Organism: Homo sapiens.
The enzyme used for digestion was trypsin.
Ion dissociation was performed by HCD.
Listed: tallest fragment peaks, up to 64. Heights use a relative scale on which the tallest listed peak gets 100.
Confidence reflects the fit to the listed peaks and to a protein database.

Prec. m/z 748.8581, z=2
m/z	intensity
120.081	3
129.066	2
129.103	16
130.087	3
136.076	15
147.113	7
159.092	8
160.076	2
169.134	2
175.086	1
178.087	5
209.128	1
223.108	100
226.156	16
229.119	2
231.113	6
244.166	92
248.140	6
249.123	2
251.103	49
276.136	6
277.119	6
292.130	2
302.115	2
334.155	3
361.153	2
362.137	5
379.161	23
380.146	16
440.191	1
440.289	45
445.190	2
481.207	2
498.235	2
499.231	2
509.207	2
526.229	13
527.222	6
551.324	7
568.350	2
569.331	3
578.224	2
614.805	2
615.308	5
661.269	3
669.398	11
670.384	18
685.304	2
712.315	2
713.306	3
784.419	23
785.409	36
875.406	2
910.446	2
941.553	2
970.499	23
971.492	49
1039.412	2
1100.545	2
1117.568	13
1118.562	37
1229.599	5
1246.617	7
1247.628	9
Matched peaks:
147.113  y1
244.166  y2
440.289  y4
569.331  y5
670.384  y6
785.409  y7
971.492  y8
1118.562  y9
1246.617  y10
251.103  b2
379.161  b3
526.229  b4
712.315  b5
129.103  y1-H2O
130.087  y1-NH3
226.156  y2-H2O
1100.545  y9-H2O
1229.599  y10-NH3
614.805  y10-H2O 2+
361.153  b3-H2O
362.137  b3-NH3
509.207  b4-NH3
1039.412  b8-H2O
223.108  a2
498.235  a4
248.140  int(QF-CO)
276.136  int(QF)
292.130  int(YQ)
302.115  int(WD)
334.155  int(FW)
120.081  immonium F
136.076  immonium Y
159.092  immonium W
1247.628  y10 isotope
Best hit: SYQFWDTQ(+0.98)PVPK, 99%
Mods: deamidation on Q8; Chemical formula: C71H97N15O21; Calculated monoisotopic mass: 1495.6983 Da; Organism: Homo sapiens; Neutral mass: 1495.702 Da